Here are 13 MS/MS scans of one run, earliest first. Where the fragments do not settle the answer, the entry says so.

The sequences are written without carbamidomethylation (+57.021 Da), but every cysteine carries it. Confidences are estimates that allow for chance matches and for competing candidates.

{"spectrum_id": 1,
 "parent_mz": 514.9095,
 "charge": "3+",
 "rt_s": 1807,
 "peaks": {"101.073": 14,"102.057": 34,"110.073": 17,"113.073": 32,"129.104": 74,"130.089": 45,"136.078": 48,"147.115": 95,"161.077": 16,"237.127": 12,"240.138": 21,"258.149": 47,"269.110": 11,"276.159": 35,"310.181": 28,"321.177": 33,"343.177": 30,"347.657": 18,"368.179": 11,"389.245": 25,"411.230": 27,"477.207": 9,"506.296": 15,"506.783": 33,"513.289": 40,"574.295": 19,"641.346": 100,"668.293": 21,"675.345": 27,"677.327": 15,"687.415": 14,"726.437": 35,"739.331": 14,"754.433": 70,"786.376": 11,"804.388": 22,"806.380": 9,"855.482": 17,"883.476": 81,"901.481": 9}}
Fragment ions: 102.057 -> imm E, 110.073 -> imm H, 129.104 -> y1-H2O, 130.089 -> y1-NH3, 136.078 -> imm Y, 147.115 -> y1, 310.181 -> y2, 368.179 -> b3, 411.230 -> y3, 574.295 -> y4, 668.293 -> b6, 675.345 -> y5, 739.331 -> b7, 786.376 -> y6-H2O, 804.388 -> y6
Top hit: VMHENGAETYTYK
Conf.: 99%

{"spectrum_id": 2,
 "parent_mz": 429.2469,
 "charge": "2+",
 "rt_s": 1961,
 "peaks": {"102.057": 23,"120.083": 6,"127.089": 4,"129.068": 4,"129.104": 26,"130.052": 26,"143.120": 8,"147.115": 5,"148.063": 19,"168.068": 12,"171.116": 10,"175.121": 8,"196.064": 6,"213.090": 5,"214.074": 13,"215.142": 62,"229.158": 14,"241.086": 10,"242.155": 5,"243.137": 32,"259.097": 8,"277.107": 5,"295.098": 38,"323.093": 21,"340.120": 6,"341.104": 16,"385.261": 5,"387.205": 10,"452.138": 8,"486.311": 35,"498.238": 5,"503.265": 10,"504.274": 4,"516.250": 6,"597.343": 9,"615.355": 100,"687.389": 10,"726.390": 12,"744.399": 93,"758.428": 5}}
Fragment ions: 102.057 -> imm E, 175.121 -> y1, 215.142 -> a2, 243.137 -> b2, 385.261 -> y3, 597.343 -> y5-H2O, 615.355 -> y5, 726.390 -> y6-H2O, 744.399 -> y6
Top hit: LETEIPR
Conf.: 30%
Other contenders: anything else 70%

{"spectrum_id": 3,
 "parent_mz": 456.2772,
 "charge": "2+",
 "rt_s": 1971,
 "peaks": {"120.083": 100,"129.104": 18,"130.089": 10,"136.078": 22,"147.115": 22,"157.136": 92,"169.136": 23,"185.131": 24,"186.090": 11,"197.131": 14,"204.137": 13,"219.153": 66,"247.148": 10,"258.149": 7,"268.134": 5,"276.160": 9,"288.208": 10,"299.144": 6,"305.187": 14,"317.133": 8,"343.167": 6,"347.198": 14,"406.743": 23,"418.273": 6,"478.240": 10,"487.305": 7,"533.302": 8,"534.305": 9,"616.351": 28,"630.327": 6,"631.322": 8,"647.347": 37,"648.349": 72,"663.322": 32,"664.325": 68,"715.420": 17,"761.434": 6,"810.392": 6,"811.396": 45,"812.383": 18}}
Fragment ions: 169.136 -> a2, 197.131 -> b2, 406.743 -> y7++, 487.305 -> y4, 616.351 -> y5, 715.420 -> y6
Top hit: VPVEVVNR
Conf.: 85%
Other contenders: anything else 15%
Probable second peptide in the scan: VFGQMAEK (2+, m/z 455.24): 147.115 -> y1, 247.148 -> b2, 276.160 -> y2, 347.198 -> y3, 478.240 -> y4, 663.322 -> y6, 810.392 -> y7

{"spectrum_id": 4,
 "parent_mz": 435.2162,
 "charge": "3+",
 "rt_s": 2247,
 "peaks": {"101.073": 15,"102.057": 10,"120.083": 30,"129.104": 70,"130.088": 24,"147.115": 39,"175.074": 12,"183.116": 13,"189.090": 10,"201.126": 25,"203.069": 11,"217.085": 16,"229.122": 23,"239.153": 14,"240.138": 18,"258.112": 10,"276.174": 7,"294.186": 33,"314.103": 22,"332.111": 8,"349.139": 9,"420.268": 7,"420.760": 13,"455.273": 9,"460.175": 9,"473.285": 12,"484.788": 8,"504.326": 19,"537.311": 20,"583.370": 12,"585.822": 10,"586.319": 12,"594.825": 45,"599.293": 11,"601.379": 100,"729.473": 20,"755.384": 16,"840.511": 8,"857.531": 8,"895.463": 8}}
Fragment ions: no ion series assigned
Top hit: unassigned

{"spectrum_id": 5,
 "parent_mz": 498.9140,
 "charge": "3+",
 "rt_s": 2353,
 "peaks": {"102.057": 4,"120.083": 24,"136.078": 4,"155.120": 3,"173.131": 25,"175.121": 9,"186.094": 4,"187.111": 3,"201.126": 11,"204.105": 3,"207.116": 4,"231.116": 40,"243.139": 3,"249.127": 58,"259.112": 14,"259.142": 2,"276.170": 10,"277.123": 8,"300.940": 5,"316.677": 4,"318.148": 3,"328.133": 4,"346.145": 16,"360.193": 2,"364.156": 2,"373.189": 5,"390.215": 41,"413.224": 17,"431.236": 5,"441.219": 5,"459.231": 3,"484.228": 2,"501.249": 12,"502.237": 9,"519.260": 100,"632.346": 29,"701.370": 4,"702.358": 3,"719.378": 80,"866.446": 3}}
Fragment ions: no ion series assigned
Top hit: no reliable match

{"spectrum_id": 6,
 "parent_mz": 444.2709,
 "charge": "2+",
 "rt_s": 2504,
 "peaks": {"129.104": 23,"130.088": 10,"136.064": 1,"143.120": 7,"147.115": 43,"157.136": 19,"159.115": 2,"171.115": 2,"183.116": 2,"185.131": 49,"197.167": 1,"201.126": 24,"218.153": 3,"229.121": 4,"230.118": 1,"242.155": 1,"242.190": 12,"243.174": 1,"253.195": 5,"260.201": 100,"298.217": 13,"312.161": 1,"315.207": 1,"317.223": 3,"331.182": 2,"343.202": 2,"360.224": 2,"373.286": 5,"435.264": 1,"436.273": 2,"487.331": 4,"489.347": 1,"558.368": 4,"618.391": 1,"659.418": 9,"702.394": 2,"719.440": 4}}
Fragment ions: 129.104 -> y1-H2O, 130.088 -> y1-NH3, 147.115 -> y1, 201.126 -> a2, 218.153 -> y2, 229.121 -> b2, 230.118 -> int TAG, 242.155 -> int AGI, 312.161 -> b3-H2O, 317.223 -> y3, 343.202 -> int LTAG, 435.264 -> prec-H2O++, 487.331 -> y5, 558.368 -> y6, 659.418 -> y7
Top hit: DLTAGIVAK
Conf.: 95%

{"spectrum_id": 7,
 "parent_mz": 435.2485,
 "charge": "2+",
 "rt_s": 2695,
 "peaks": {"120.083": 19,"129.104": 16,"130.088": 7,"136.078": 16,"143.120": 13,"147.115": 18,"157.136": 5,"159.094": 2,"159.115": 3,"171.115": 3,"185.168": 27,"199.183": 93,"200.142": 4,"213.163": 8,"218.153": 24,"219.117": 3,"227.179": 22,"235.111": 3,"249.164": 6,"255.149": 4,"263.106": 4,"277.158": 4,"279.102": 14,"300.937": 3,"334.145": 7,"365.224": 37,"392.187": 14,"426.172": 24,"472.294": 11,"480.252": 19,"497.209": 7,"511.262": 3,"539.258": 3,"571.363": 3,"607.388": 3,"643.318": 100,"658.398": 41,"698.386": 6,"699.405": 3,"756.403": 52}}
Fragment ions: 120.083 -> imm F, 129.104 -> y1-H2O, 130.088 -> y1-NH3, 136.078 -> imm Y, 147.115 -> y1, 199.183 -> a2, 200.142 -> y2-H2O, 218.153 -> y2, 219.117 -> int FA, 227.179 -> b2, 235.111 -> int DF-CO, 249.164 -> int LY-CO, 263.106 -> int DF, 277.158 -> int LY, 279.102 -> int YD, 334.145 -> int DFA, 365.224 -> y3, 392.187 -> int LYD, 426.172 -> int YDF, 480.252 -> y4, 497.209 -> int YDFA, 539.258 -> int LYDF, 643.318 -> y5, 756.403 -> y6
Top hit: ILYDFAK
Conf.: 95%

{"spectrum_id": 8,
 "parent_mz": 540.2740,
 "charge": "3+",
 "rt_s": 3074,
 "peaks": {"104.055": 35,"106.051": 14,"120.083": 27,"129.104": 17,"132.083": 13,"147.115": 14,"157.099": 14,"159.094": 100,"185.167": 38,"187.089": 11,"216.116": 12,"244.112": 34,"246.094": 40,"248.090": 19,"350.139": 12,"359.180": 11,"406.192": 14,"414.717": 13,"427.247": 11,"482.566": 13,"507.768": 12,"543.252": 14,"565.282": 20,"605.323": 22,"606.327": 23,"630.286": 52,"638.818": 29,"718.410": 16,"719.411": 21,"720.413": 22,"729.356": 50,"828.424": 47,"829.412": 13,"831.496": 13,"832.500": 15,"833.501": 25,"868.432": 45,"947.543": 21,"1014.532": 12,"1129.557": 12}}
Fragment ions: 120.083 -> imm F, 129.104 -> a2, 157.099 -> b2, 159.094 -> imm W, 216.116 -> int GW-CO, 244.112 -> int GW, 350.139 -> int FDS, 406.192 -> y3, 414.717 -> y7++, 507.768 -> y9++, 543.252 -> y4, 565.282 -> y10++, 630.286 -> y5, 638.818 -> y11++, 729.356 -> y6, 828.424 -> y7, 1014.532 -> y9, 1129.557 -> y10
Top hit: VGWFDSVVVSHACR
Conf.: 99%
Probable second peptide in the scan: MNLIESIEK (2+, m/z 538.79): 147.115 -> y1, 246.094 -> b2, 359.180 -> b3, 605.323 -> y5, 718.410 -> y6, 831.496 -> y7

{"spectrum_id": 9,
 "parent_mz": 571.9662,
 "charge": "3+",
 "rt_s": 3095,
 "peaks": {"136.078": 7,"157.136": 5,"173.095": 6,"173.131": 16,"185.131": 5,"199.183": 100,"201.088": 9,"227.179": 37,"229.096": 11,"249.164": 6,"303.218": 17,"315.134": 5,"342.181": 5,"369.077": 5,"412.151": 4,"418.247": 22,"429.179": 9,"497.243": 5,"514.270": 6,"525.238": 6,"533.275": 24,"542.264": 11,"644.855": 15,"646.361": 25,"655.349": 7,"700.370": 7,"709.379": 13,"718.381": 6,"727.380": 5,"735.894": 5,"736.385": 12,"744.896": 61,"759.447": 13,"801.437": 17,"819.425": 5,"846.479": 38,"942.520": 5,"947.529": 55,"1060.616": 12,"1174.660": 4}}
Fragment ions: 136.078 -> imm Y, 646.361 -> y5, 846.479 -> y7, 1060.616 -> y9
Top hit: DYFDLTLISKENQK
Conf.: 70%
Other contenders: anything else 30%
Probable second peptide in the scan: LLAENNLTSLIDDRK (3+, m/z 572.33): 227.179 -> b2, 303.218 -> y2, 418.247 -> y3, 533.275 -> y4, 655.349 -> b6, 759.447 -> y6, 947.529 -> y8, 1174.660 -> y10

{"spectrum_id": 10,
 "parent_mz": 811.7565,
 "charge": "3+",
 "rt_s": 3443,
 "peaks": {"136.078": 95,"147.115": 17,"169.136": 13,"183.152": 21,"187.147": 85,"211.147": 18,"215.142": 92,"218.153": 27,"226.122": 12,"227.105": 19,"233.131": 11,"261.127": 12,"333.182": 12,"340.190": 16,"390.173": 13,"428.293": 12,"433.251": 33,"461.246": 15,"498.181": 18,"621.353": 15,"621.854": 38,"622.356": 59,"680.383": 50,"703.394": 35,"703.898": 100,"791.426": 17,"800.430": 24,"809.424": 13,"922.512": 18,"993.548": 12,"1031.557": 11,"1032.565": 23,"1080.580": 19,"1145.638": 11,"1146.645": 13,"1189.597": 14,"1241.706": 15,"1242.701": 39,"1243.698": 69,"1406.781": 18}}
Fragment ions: no ion series assigned
Top hit: no confident match

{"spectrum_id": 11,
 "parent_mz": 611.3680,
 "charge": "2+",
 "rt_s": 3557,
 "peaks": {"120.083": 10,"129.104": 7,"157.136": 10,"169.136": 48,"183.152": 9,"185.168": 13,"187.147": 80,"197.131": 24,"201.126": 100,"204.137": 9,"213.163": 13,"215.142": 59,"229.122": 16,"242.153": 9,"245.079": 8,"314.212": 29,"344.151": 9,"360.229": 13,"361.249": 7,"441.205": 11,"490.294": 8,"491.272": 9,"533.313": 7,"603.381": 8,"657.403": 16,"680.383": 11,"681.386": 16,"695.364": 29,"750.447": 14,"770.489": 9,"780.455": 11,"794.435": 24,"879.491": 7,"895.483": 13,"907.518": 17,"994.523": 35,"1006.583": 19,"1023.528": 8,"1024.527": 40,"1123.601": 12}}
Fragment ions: no ion series assigned
Top hit: unidentified

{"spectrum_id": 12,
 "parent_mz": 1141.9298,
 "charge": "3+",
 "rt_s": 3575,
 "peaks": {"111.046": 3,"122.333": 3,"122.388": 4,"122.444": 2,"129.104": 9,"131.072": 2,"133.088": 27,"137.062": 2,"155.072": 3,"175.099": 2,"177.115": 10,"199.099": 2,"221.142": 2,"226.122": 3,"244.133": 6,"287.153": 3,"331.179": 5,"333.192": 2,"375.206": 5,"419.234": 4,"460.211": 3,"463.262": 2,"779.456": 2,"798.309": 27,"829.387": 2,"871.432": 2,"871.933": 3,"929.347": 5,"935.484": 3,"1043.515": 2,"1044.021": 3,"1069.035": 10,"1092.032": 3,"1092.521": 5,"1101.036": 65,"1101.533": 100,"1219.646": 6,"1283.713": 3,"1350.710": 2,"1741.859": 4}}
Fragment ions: no ion series assigned
Top hit: not identified

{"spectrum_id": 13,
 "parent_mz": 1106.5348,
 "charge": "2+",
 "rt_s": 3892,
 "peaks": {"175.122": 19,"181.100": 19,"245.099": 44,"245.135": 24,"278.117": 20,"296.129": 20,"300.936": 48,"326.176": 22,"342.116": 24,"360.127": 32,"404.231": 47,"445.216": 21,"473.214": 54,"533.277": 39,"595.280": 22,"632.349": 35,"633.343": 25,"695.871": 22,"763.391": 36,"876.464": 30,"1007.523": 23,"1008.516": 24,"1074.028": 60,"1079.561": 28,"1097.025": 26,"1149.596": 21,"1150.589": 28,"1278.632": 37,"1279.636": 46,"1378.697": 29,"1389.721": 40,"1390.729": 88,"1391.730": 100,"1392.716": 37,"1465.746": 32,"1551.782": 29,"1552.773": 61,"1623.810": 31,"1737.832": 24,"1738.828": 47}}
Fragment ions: no ion series assigned
Top hit: no peptide assigned

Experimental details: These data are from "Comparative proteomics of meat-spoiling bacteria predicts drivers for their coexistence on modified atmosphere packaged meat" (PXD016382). Recorded for this sample: material: bacterial cells; medium: meat simulation medium; time: exponential growth phase. Enzyme used for proteolysis: trypsin. Spectra from Q Exactive HF-X, fragmentation method HCD.